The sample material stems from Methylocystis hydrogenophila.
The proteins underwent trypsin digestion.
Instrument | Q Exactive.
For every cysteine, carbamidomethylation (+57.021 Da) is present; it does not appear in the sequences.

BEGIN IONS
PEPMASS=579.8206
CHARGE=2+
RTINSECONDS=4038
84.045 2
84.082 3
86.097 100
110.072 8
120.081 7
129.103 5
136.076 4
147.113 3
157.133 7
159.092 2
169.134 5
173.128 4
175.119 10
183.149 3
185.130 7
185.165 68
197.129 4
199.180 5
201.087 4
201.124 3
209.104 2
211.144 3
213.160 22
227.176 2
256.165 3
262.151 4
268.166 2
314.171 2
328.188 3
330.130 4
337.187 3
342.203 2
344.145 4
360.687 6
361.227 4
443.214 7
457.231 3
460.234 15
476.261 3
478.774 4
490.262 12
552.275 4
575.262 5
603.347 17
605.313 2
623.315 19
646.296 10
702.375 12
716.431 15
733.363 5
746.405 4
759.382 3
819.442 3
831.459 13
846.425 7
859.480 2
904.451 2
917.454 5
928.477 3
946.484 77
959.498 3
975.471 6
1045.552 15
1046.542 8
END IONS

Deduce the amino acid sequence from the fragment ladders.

The 2+ precursor at m/z 579.8206 corresponds to a neutral mass of 1157.627 Da.

Stepping through the y ions from the C-terminus, beginning from water plus a proton (19.018):
y1 175.119: +156.101 = R
y2 262.151: +87.032 = S
y4 490.262: +228.111 = a gap (could be D + L/I, or E + V, or M + P, in either order)
y5 603.347: +113.085 = L/I
y6 716.431: +113.084 = L/I
y7 831.459: +115.028 = D
y8 946.484: +115.025 = D
y9 1045.552: +99.068 = V
Step from the last y ion to MH+: 113.08 = L/I

b ladder, starting at 1.007 for a proton, read from the N-terminus:
b2 213.160: +212.153 = a gap (could be L/I + V, in either order)
b3 328.188: +115.028 = D
b4 443.214: +115.026 = D

These steps get as far as LVDDLL(228.111 Da)SR, leaving the gaps open. L = Leu or Ile.

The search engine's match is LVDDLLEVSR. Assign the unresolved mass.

The gap of 228.111 is EV, calculated 228.111.
Whole peptide: calculated 1157.629 Da, measured 1157.627.

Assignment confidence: fairly high
Assigned peaks: 84.045 E-H2O immonium, 86.097 L/I immonium, 175.119 y1, 185.165 a2, 199.180 internal LL-CO, 213.160 b2, 227.176 internal LL, 262.151 y2, 328.188 b3, 330.130 internal VDD, 342.203 internal DLL, 344.145 internal DDL, 443.214 b4, 457.231 internal DDLL, 490.262 y4, 603.347 y5, 716.431 y6, 831.459 y7, 928.477 y8-H2O, 946.484 y8, 1045.552 y9